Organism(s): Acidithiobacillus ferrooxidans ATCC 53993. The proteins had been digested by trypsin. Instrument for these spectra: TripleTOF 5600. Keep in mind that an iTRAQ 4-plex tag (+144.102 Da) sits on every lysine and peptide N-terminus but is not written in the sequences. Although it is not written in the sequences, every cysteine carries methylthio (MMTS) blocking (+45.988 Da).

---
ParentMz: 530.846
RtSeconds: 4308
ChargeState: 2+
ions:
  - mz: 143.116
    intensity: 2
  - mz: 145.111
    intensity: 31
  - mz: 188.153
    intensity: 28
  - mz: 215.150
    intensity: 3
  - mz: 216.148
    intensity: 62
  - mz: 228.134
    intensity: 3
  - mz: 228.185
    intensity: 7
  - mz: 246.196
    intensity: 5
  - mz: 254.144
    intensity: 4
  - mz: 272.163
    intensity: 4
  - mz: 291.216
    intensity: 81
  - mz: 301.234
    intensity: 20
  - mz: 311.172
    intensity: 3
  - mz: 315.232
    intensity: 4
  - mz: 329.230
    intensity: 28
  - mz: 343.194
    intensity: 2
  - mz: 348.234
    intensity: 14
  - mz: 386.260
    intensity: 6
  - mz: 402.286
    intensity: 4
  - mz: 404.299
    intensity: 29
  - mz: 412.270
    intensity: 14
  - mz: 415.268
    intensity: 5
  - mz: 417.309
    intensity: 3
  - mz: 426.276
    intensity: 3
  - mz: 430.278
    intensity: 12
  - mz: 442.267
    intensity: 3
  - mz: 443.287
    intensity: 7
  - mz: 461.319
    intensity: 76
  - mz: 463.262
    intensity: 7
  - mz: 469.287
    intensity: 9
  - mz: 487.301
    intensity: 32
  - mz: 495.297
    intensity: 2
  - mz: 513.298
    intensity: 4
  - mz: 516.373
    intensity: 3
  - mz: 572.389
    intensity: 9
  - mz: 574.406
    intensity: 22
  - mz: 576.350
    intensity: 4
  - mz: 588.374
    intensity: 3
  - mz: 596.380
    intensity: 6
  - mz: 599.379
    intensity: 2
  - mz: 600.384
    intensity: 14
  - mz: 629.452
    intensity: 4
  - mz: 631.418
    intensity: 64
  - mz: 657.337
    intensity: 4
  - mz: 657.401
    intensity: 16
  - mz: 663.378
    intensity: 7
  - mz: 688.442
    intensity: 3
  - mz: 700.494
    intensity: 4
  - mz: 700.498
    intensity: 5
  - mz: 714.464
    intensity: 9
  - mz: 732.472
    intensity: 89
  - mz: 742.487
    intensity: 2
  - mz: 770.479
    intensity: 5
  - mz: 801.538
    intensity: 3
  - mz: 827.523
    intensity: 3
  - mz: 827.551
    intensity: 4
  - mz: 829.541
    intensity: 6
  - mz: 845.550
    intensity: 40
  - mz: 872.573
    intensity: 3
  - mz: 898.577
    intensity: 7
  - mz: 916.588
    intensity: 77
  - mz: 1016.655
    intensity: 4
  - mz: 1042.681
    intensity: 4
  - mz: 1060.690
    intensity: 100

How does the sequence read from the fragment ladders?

For precursor m/z 530.846 and charge 2+: neutral mass 1059.677 Da.

For the y series, read from the C-terminus and start from water plus a proton (19.018):
y1 291.216: +272.198 = K(+144.10)
y2 404.299: +113.083 = L/I
y3 461.319: +57.020 = G
y4 574.406: +113.087 = L/I
y5 631.418: +57.012 = G
y6 732.472: +101.054 = T
y7 845.550: +113.078 = L/I
Whole peptide (MH+) minus the last y ion: 215.13 = A with the terminal +144.10

Series: b; read from: N-terminus; start: a proton (1.007):
b1 216.148: +215.141 = A with the terminal +144.10
b2 329.230: +113.082 = L/I
b3 430.278: +101.048 = T
b4 487.301: +57.023 = G
b5 600.384: +113.083 = L/I
b6 657.401: +57.017 = G
b7 770.479: +113.078 = L/I
Spacing between the final b ion and MH+ minus water: 272.20 = K(+144.10)

matched_peptide = AITGLGLK; calculated_mass = 1059.690 Da. These steps cannot tell L from I.

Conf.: near certain
Identified fragments: 145.111 -> whole tag | 188.153 -> a1 | 216.148 -> b1 | 228.134 -> internal GLG | 272.163 -> internal ITG | 291.216 -> y1 | 301.234 -> a2 | 329.230 -> b2 | 402.286 -> a3 | 404.299 -> y2 | 412.270 -> b3-H2O | 430.278 -> b3 | 461.319 -> y3 | 469.287 -> b4-H2O | 487.301 -> b4 | 572.389 -> a5 | 574.406 -> y4 | 600.384 -> b5 | 631.418 -> y5 | 657.401 -> b6 | 714.464 -> y6-H2O | 732.472 -> y6 | 770.479 -> b7 | 827.551 -> y7-H2O | 845.550 -> y7 | 1060.690 -> parent